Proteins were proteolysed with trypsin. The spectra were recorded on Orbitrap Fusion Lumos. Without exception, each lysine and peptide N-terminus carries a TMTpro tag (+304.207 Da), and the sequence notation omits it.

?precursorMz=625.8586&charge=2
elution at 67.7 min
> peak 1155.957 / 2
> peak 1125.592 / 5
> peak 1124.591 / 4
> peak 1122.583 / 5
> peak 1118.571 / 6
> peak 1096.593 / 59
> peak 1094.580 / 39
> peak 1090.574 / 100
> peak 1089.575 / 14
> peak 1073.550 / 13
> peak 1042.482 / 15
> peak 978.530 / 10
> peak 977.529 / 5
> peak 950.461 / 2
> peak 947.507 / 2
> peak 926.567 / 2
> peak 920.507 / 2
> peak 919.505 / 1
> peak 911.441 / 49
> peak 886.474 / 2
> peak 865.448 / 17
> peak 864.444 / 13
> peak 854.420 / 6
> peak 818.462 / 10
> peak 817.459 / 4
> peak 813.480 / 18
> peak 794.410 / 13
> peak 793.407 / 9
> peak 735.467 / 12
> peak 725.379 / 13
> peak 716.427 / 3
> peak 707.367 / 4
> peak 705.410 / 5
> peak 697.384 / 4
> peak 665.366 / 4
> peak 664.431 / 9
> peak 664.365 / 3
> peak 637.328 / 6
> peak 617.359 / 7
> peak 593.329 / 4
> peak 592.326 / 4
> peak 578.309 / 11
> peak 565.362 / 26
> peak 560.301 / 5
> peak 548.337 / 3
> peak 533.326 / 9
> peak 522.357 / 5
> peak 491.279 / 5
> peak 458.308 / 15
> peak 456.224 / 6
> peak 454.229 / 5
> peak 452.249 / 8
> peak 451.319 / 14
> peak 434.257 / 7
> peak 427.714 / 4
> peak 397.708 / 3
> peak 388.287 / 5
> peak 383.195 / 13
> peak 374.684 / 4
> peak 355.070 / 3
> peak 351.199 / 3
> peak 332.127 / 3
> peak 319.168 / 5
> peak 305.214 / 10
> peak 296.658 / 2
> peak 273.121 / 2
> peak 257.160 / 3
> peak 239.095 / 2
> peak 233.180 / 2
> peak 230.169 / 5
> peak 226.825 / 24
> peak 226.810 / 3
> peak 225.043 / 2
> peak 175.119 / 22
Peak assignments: 175.119 y1+ | 458.308 y4+ | 817.459 y7+ | 434.257 b1+ | 533.326 b2+ | 664.365 b3+ | 793.407 b4+ | 864.444 b5+ | 977.529 b6+ | 257.160 y2-NH3+ | 305.214 intact tag
Best hit: EVMEALVR
Chance of being right: 90%
Molecular formula: C48[13C]7H96N12[15N]2O16S
Calculated mass: 1249.7025 Da
Precursor error: +0.1 ppm
Matched intensity: 14%
Backbone bonds with an ion: 7 of 7
Neutral mass: 1249.703 Da